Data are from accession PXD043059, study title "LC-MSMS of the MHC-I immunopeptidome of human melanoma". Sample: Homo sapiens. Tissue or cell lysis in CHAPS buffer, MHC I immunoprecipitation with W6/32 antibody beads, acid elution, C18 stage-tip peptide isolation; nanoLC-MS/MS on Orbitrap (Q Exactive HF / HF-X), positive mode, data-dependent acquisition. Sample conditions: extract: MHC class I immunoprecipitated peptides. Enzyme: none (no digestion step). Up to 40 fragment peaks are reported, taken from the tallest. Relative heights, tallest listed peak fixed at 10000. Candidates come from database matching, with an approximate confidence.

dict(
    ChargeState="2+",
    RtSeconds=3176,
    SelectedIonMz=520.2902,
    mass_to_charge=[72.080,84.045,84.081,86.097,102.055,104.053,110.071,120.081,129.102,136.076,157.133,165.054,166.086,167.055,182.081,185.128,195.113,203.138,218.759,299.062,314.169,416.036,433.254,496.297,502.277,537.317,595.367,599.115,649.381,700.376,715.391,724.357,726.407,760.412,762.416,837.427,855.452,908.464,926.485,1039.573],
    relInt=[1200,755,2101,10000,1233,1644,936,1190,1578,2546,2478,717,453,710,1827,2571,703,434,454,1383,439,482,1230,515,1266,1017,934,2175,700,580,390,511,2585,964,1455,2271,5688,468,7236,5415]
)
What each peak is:
203.138 → y2 +AL
496.297 → y4 +RH
595.367 → y5 +V
726.407 → y6 +M
855.452 → y7 +E
926.485 → y8 +A
185.128 → b2 +IA
314.169 → b3 +E
700.376 → b6 +MVR
837.427 → b7 +H
908.464 → b8 +A
157.133 → a2
1039.573 → precursor
72.080 → immonium V
84.045 → immonium E-H2O
86.097 → immonium L/I
102.055 → immonium E
104.053 → immonium M
110.071 → immonium H
Top hit: IAEMVRHAL
How sure: near certain
Modified residues: none; Molecular formula: C45H78N14O12S; Mass error: +1.4 ppm; Bonds covered: 8 of 8; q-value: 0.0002; Species: Homo sapiens; Measured neutral mass: 1038.566 Da; Stretches of unproven order: none